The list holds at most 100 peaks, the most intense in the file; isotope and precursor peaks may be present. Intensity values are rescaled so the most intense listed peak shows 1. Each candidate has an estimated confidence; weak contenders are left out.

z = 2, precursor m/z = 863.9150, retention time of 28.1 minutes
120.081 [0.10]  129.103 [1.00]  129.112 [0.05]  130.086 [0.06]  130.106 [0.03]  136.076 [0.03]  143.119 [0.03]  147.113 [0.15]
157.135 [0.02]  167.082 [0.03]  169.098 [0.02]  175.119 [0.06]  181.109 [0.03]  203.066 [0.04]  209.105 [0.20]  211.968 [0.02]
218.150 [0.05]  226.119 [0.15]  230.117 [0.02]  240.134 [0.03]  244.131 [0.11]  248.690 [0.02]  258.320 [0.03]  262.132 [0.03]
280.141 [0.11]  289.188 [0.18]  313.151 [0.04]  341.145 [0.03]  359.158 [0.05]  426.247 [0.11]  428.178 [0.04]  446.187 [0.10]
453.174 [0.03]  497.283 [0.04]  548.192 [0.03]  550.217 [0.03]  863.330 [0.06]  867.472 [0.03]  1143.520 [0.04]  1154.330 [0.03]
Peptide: SDKDDVEAALDAAHAAK
ID confidence: confident, 99%
Chemical formula: C71H115N21O29
Mass error: -0.9 ppm
Explained intensity: 62%
Cleavages seen: 8 of 16
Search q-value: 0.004
Neutral mass: 1725.815 Da
Residues whose order the peaks leave open: S1-D2, K3-D4, D5-A8, A9-A12
Assignments: y1 (147.11), y2 (218.15), y3 (289.19), y4 (426.25), y5 (497.28), y9 (867.47), b2 (203.07), b4 (446.19), y1-H2O (129.10), y1-NH3 (130.09), b3-H2O (313.15), b4-H2O (428.18), internal AAH (280.14), internal DKD (359.16), y1-H2O isotope (130.11)

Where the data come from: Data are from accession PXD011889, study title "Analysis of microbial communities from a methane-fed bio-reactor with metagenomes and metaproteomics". Conditions of this sample: organism: bioreactor microbial community (Methylocystis, Pseudoxanthomonas, Meiothermus); treatment: methane with selenate as electron acceptor. Proteolysis: trypsin. Tandem mass spectra were obtained on Q Exactive Plus by means of HCD fragmentation.